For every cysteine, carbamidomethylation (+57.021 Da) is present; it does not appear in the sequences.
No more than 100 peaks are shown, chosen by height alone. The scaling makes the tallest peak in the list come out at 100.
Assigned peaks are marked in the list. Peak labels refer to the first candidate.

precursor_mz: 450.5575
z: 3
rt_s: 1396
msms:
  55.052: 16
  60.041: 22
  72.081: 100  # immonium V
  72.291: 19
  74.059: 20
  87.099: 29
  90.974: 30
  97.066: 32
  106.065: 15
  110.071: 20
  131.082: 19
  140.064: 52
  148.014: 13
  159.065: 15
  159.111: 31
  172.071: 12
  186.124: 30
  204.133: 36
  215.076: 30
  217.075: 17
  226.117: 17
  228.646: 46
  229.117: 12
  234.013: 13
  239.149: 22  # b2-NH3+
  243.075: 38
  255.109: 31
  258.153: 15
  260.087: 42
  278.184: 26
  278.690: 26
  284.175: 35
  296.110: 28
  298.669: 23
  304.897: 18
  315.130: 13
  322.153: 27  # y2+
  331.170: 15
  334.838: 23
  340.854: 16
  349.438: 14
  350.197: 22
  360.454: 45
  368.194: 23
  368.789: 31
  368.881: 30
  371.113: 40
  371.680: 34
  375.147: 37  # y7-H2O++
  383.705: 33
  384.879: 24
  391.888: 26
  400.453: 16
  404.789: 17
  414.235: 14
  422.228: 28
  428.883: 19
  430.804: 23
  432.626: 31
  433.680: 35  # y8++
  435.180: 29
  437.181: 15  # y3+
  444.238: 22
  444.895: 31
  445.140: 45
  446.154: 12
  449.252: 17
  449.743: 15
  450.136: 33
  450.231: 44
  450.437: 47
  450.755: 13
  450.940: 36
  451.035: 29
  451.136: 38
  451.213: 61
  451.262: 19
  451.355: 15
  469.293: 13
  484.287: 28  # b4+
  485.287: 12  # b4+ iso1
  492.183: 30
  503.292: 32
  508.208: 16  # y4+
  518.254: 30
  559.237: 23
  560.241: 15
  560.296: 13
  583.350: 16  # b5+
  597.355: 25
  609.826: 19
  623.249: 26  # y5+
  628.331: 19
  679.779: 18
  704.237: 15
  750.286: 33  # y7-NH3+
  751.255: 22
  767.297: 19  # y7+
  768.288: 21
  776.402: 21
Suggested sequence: VRDLVGSDADM[Oxidation]R
Probability: 0.99
PTMs: oxidation on M11; Formula: C53H92N18O21S; Monoisotopic mass: 1348.6405 Da; Explained intensity: 15%; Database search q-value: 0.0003

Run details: Material from Haloferax mediterranei ATCC 33500 was analysed. Conditions of this sample: strain: R-4 (ATCC 33500); material: membrane fraction (detergent micelles); genotype: wild type; treatment: anaerobic with 50 mM nitrate (denitrifying); time: 6 days anaerobic incubation; medium: 20% salt water with 0.5% yeast extract; extract: Triton X-100 solubilised membrane proteins; method: reversed-phase peptide LC, positive ESI QTOF, Auto MS/MS. The peptides result from digestion with trypsin. Fragmentation by CID.